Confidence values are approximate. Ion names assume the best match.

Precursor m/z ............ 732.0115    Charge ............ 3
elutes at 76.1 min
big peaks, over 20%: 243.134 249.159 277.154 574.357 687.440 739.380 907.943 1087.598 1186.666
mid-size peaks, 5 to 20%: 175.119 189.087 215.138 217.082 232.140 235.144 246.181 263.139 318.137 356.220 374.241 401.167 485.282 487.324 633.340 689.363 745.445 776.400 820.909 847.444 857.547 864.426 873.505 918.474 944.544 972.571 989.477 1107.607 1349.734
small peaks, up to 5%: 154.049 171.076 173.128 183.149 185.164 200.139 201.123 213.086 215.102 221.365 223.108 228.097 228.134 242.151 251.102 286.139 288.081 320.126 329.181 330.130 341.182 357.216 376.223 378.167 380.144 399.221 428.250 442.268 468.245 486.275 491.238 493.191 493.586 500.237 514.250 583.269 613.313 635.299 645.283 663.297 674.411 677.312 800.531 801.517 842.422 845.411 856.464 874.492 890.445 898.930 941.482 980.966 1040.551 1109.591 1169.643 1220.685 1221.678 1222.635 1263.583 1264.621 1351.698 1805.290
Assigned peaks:
175.119,y1 +R
232.140,y2 +G
633.340,y10 2+
739.380,y12 2+ +PD
820.909,y13 2+ +Y
864.426,y14 2+ +S
907.943,y15 2+ +S
989.477,y16 2+ +Y
217.082,b2 +SE
380.144,b3 +Y
898.930,y15-H2O 2+
980.966,y16-NH3 2+
189.087,a2
Possible peptides:
#1 SEYSSYPDINFNRLFEGR (90%)
Mods: none
Molecular formula: C98H140N26O32
Precursor mass error: -0.0 ppm
Explained intensity: 19%
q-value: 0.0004
Precursor neutral mass: 2193.013 Da
Stretches of unproven order: S1-E2, P7-D8, I9-E16

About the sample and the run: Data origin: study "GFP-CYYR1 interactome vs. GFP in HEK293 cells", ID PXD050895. The origin of the sample is Homo sapiens. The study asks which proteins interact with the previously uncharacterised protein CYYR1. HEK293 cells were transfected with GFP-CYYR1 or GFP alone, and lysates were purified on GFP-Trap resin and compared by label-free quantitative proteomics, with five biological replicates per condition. Sample conditions: strain: HEK293; material: cell lysate; extract: GFP-Trap affinity pull-down. The digest was prepared with trypsin. Peptides were fragmented with HCD and the spectra were recorded on Q Exactive HF-X.